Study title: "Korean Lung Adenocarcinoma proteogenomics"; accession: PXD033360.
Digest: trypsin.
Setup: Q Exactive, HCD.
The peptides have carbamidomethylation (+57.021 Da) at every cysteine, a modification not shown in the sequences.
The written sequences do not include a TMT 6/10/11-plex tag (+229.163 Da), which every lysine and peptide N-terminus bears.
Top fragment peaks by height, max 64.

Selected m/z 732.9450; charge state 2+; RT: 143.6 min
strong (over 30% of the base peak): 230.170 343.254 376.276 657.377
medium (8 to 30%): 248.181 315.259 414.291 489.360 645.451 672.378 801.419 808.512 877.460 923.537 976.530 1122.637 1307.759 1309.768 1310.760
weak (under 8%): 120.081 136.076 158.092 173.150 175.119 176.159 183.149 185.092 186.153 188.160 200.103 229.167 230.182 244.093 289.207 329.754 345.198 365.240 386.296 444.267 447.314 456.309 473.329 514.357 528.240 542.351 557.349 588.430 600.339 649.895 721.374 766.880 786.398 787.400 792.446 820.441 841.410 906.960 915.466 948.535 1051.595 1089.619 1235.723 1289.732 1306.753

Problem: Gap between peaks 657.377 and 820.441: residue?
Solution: The residue mass of tyrosine (Y) is 163.063, which matches the gap of 163.064.

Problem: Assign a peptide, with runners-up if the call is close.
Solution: IAQDYGVLK
Confidence in the match: secure, 99%

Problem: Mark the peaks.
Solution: 136.076 (imm(Y)) | 200.103 (AQ internal) | 230.170 (cleaved tag) | 244.093 (QD internal) | 315.259 (a(1)) | 343.254 (b(1)) | 376.276 (y(1)) | 386.296 (a(2)) | 414.291 (b(2)) | 489.360 (y(2)) | 514.357 (a(3)) | 542.351 (b(3)) | 588.430 (y(3)) | 645.451 (y(4)) | 657.377 (b(4)) | 792.446 (a(5)) | 808.512 (y(5)) | 820.441 (b(5)) | 877.460 (b(6)) | 923.537 (y(6)) | 948.535 (a(7)) | 976.530 (b(7)) | 1051.595 (y(7)) | 1089.619 (b(8)) | 1122.637 (y(8))

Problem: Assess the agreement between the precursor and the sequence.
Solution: theoretical_mz=732.9450; error=+0.1 ppm.

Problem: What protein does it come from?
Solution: Peroxiredoxin-1 (PRDX1, Q06830), residues 112 to 120.

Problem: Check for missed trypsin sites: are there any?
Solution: Count: 0.